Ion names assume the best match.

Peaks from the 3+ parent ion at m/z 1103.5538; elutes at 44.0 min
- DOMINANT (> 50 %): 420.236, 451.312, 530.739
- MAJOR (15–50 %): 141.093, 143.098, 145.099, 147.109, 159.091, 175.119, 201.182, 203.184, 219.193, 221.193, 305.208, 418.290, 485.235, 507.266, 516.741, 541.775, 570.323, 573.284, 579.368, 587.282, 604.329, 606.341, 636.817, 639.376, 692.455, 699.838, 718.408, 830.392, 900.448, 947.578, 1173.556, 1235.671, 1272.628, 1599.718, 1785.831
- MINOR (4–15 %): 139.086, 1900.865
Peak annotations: 451.312 [y1] | 579.368 [y2] | 692.455 [y3] | 947.578 [y6] | 1235.671 [y10] | 570.323 [b3] | 900.448 [b7] | 530.739 [b8^2] | 1173.556 [b9] | 587.282 [b9^2] | 1272.628 [b10] | 636.817 [b10^2] | 830.392 [b14^2] | 699.838 [b12-H2O^2] | 159.091 [immonium W]
First choice: (+304.21)-GHAASGDC(+57.02)IVSGWGALTEGGSSPSALQK(+304.21) 0.90
Mods: an iTRAQ 8-plex tag on the N-terminus, carbamidomethylation on C8 and an iTRAQ 8-plex tag on K28
Bonds covered: 11 of 27
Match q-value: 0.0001
Precursor neutral mass: 3307.640 Da
Peptide ends: one end was not made by the enzyme
Order not shown by the fragments: G1-A3, A4-D7, S11-G14, A15-E18, G19-S22, P23-A25

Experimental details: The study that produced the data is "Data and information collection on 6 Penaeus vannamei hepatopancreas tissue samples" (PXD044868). Taxonomy: Penaeus vannamei. Sample details: material: hepatopancreas; treatment: white spot syndrome virus infection; time: 12 h post infection. Protease used: trypsin. Mass spectrometer: Q Exactive HF.